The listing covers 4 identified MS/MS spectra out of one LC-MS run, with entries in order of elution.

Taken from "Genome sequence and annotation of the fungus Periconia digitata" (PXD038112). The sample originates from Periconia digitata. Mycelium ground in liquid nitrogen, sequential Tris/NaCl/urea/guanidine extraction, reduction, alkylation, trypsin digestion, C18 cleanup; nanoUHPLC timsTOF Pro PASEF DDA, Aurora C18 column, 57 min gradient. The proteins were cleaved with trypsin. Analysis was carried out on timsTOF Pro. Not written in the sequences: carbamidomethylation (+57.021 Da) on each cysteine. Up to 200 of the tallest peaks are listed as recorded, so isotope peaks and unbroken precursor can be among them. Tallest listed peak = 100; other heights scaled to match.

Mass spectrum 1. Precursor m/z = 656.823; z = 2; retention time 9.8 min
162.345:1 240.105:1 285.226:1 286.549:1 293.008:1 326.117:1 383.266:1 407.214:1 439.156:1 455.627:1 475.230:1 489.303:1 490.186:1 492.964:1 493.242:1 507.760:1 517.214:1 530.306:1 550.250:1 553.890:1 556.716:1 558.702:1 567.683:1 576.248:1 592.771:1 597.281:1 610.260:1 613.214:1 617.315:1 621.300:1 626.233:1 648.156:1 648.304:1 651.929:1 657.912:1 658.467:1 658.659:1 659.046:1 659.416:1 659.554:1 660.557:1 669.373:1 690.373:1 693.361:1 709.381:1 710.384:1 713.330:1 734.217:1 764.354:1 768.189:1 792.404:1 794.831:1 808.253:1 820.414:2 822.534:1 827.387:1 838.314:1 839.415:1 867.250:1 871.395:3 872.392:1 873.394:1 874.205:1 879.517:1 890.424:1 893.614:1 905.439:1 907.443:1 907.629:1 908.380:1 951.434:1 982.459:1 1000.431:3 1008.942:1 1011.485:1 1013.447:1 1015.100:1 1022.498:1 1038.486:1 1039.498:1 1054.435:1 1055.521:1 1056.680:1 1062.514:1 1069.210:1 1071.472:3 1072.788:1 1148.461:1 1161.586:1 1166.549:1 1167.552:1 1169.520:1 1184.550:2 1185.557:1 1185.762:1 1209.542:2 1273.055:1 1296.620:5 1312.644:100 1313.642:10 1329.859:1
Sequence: KLAESYQSMQK [0.90]
PTMs: none
Chemical formula: C56H93N15O19S
Assigned peaks:
precursor: 1312.644
precursor isotope: 1313.642
y7: 871.395
y9: 1071.472
y8: 1000.431
y10: 1184.550
b7: 820.414
a3: 285.226
b8-NH3: 890.424
y4: 493.242
b10: 1166.549
y9-NH3: 1054.435
y10 isotope: 1185.557
y5: 621.300
y4-H2O: 475.230
b9: 1038.486
b10 isotope: 1167.552
b8: 907.443
y7 isotope: 872.392

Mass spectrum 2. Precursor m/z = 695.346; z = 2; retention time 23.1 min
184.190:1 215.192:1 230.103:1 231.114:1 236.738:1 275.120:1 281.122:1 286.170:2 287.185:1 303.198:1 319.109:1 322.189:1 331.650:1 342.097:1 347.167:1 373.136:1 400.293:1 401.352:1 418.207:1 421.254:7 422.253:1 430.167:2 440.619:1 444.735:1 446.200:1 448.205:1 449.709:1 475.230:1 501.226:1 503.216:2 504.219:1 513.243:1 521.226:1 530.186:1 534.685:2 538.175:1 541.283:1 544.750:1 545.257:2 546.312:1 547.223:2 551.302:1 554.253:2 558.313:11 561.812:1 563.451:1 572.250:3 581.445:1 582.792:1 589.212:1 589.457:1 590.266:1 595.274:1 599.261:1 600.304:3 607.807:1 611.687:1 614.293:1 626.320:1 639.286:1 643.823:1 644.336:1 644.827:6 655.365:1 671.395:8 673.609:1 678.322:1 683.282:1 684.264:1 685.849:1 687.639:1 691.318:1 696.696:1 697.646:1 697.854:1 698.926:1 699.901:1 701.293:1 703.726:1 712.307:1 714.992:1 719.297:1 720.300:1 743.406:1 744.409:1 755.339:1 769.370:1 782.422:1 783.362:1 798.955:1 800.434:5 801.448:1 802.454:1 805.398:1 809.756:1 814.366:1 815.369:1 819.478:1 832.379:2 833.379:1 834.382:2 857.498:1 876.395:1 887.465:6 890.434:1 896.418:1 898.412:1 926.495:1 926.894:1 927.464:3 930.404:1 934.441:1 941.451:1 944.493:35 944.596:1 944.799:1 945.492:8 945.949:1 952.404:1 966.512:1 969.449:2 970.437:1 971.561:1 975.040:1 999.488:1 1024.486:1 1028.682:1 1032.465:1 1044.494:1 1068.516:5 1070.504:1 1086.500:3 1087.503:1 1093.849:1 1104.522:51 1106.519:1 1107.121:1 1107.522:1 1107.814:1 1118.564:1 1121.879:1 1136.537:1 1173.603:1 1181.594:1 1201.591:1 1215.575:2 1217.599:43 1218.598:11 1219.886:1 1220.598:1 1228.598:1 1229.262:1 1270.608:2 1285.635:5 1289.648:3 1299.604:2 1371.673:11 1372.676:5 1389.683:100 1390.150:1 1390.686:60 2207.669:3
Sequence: TALCGSELHVFR [0.99]
PTMs: only the fixed ones
Chemical formula: C60H96N18O18S
Assigned peaks:
precursor: 1389.683
precursor isotope: 1390.686
y9: 1104.522
y10: 1217.599
y8: 944.493
y10 isotope: 1218.598
y4: 558.313
y5: 671.395
y8 isotope: 945.492
y3: 421.254
y7: 887.465
y11 2+: 644.827
b10: 1068.516
y6: 800.434
y8-NH3: 927.464
y10-H2O 2+: 600.304
b6-H2O: 572.250
y9-H2O: 1086.500
b3: 286.170
b11: 1215.575
y11-H2O: 1270.608
b9: 969.449
b8: 832.379
y2: 322.189
b7: 719.297
y3 isotope: 422.253
y9-H2O isotope: 1087.503
y8-H2O: 926.495
y6-H2O: 782.422
b8-H2O: 814.366
a4: 418.207
b4: 446.200
b6: 590.266
y4-NH3: 541.283
b8-H2O isotope: 815.369
b7 isotope: 720.300
b8 isotope: 833.379
b7-H2O: 701.293
a9: 941.451

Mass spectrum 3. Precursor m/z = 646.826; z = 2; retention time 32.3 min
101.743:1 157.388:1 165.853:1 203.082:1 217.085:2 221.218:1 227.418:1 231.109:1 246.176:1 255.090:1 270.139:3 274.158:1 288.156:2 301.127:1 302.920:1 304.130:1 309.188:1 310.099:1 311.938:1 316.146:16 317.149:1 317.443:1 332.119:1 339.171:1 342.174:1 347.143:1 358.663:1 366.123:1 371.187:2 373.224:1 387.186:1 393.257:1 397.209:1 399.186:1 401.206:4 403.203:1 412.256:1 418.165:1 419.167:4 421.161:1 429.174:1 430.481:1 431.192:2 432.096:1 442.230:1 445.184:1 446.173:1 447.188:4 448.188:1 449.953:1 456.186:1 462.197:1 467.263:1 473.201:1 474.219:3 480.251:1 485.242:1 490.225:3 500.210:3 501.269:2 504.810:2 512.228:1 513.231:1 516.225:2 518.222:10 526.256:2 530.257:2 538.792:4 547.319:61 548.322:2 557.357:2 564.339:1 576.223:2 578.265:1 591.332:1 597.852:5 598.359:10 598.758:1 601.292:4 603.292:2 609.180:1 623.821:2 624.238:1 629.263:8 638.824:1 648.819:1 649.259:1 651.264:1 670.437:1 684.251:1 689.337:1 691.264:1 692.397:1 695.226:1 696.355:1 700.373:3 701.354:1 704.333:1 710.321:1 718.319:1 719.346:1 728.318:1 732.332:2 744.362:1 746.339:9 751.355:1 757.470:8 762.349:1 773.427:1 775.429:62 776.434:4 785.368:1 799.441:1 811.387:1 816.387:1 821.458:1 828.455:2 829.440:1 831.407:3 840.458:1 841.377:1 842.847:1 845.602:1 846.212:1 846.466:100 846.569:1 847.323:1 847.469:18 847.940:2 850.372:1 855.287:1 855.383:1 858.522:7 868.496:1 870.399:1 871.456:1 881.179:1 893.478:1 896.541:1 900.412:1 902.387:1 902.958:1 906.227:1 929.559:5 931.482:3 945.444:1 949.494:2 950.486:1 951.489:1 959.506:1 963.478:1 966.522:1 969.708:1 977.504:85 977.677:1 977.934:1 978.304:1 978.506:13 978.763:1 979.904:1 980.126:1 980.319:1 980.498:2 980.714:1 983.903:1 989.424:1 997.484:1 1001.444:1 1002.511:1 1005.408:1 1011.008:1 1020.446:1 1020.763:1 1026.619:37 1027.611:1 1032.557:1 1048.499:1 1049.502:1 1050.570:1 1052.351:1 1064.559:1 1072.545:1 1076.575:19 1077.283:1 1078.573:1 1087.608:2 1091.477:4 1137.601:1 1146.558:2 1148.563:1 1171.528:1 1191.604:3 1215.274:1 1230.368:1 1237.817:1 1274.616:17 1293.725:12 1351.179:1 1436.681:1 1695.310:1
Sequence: TDVMAEVPGFVK [0.99]
PTMs: none
Chemical formula: C58H93N13O18S
Assigned peaks:
y8: 846.466
y9: 977.504
y7: 775.429
y5: 547.319
y10: 1076.575
y8 isotope: 847.469
b3: 316.146
b5: 518.222
b7: 746.339
b6-H2O: 629.263
b4: 447.188
y7 isotope: 776.434
y10 2+: 538.792
y11: 1191.604
b5-H2O: 500.210
b2: 217.085
a3: 288.156
y5 isotope: 548.322
y8-H2O: 828.455
b11: 1146.558
internal VMAE: 431.192
b4-H2O: 429.174
y9-H2O: 959.506
b4 isotope: 448.188
y2: 246.176
b7-H2O: 728.318
internal AEVP: 397.209
b9: 900.412
y9-H2O 2+: 480.251
b3 isotope: 317.149
y8-NH3: 829.440
internal MA: 203.082

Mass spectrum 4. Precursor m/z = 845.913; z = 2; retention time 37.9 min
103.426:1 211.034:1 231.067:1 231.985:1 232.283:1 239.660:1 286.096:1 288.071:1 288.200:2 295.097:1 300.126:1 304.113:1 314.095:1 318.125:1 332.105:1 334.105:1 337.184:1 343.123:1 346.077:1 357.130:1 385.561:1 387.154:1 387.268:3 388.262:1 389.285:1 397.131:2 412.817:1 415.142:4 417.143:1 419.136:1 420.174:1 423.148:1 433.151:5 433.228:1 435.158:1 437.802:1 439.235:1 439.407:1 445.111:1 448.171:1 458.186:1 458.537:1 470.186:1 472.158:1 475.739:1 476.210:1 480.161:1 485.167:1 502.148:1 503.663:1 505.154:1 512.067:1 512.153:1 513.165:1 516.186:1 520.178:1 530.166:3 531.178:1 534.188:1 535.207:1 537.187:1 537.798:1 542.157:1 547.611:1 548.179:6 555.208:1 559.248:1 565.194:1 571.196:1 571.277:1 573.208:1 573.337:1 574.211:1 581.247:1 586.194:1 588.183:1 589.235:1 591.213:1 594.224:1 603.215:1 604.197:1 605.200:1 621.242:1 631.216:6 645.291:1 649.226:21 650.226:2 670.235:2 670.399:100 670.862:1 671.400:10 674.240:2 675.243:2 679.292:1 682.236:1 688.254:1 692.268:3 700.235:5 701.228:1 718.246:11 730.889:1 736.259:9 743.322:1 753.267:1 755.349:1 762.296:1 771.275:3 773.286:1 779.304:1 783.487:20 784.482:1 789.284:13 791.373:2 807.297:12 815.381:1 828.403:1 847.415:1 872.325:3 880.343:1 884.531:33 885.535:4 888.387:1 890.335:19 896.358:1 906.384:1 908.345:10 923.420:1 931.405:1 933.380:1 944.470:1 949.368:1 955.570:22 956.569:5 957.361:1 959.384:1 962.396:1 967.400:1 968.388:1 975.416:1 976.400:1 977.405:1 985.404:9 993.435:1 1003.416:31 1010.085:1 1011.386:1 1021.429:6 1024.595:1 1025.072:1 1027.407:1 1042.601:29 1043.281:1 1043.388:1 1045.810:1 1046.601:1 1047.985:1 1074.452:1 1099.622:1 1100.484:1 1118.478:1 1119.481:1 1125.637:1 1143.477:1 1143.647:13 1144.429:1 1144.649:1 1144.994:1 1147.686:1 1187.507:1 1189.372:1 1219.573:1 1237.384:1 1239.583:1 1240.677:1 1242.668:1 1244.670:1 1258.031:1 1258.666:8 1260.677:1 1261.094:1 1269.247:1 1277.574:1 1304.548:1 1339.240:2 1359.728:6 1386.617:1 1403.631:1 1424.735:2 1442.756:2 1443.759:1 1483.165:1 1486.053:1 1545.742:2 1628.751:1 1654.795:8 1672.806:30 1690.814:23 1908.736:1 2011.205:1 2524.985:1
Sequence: DDTTDTSATIPWVLR [0.99]
PTMs: none
Chemical formula: C73H115N19O27
Assigned peaks:
y5: 670.399
y7: 884.531
b10-H2O: 1003.416
y9: 1042.601
precursor: 1690.814
y8: 955.570
b6: 649.226
y6: 783.487
b9-H2O: 890.335
b8-H2O: 789.284
y10: 1143.647
b8: 807.297
b7-H2O: 718.246
y5 isotope: 671.400
b9: 908.345
b7: 736.259
y11: 1258.666
b5: 548.179
y12: 1359.728
b10: 1021.429
b6-H2O: 631.216
b4: 433.151
y8 isotope: 956.569
y7 isotope: 885.535
b4-H2O: 415.142
b5-H2O: 530.166
y3: 387.268
b6 isotope: 650.226
y13-H2O: 1442.756
y2: 288.200
b3: 332.105
y13-H2O isotope: 1443.759
b13: 1403.631
y4: 573.337
y10 isotope: 1144.649
y9-H2O: 1024.595
y11-H2O: 1240.677
b12: 1304.548
a10: 993.435
y13 2+: 730.889
b3-H2O: 314.095
a9: 880.343
y10-H2O: 1125.637
a8: 779.304
b11-H2O: 1100.484
b11: 1118.478
b11 isotope: 1119.481
a3: 304.113